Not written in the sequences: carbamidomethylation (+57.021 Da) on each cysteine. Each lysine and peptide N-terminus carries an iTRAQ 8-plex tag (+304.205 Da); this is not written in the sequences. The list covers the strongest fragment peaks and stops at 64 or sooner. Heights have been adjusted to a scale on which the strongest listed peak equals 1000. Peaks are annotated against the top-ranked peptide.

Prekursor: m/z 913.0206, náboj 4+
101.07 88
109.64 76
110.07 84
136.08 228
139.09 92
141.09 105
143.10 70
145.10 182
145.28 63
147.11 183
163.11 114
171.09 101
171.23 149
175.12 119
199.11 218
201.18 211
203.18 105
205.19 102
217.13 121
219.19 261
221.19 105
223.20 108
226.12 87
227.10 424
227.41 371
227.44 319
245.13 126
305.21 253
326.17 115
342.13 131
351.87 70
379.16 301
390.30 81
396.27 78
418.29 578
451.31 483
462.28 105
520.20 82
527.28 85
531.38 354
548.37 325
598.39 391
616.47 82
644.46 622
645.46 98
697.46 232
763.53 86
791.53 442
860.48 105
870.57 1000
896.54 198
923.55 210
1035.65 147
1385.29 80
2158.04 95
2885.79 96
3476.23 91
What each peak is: 101.07 is imm Q; 136.08 is imm Y; 199.11 is internal PE-CO; 217.13 is internal FP-CO; 226.12 is internal PQ; 227.10 is internal PE; 245.13 is internal FP; 305.21 is cleaved tag; 326.17 is internal PEV; 390.30 is a1; 418.29 is b1; 451.31 is y1; 462.28 is y5²⁺; 531.38 is b2; 598.39 is y2; 616.47 is a3; 644.46 is b3; 697.46 is y3; 791.53 is b4; 923.55 is y5; 1035.65 is b6
Assignment: LLLFPFLSPQKDPEIYTDPEVFK
Estimated confidence: probable, 90%
PTMs: only the fixed ones; Matched intensity: 48%; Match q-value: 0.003

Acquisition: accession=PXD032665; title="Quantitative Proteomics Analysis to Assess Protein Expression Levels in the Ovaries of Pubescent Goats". Taxon: Capra hircus. Sample details: strain: Anhui white goat; material: ovary; itraq mix: prepubertal and pubertal ovaries. The peptides result from digestion with trypsin. The experiment used Q Exactive HF as its mass spectrometer.